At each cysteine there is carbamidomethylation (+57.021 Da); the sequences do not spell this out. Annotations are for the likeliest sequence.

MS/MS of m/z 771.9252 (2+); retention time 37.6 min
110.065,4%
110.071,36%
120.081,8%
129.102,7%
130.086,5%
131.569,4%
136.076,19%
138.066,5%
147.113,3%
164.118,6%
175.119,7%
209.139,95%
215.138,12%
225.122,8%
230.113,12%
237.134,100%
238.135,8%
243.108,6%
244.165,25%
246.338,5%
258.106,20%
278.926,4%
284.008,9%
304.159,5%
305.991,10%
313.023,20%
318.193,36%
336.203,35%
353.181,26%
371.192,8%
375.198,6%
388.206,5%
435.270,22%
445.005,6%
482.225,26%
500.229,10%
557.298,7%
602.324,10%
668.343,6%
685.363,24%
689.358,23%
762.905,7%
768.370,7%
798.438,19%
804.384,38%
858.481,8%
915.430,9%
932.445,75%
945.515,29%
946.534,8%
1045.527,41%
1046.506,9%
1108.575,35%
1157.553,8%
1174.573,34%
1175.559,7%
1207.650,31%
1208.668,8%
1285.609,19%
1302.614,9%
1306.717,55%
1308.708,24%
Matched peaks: {"147.11": "y1 +K", "244.17": "y2 +P", "557.30": "y5 +NQA", "685.36": "y6 +Q", "798.44": "y7 +I", "945.52": "y8 +F", "1108.58": "y9 +Y", "1207.65": "y10 +V", "1306.72": "y11 +V", "237.13": "b2 +HV", "336.20": "b3 +V", "435.27": "b4 +V", "858.48": "b7 +YFI", "129.10": "y1-H2O", "130.09": "y1-NH3", "668.34": "y6-NH3", "318.19": "b3-H2O", "209.14": "a2", "243.11": "int QN", "110.07": "imm. H", "120.08": "imm. F", "136.08": "imm. Y"}
Best hit: HVVVYFIQNQAPK (confident)
Mods: none
Molecular formula: C73H111N19O18
Precursor error: +0.3 ppm
Share of listed intensity explained: 52%
Bond coverage: 9 of 12
Neutral mass: 1541.836 Da
Residues the ladder does not order: H1-V2, N9-A11

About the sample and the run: Material from Homo sapiens was analysed. The data were collected using HCD fragmentation.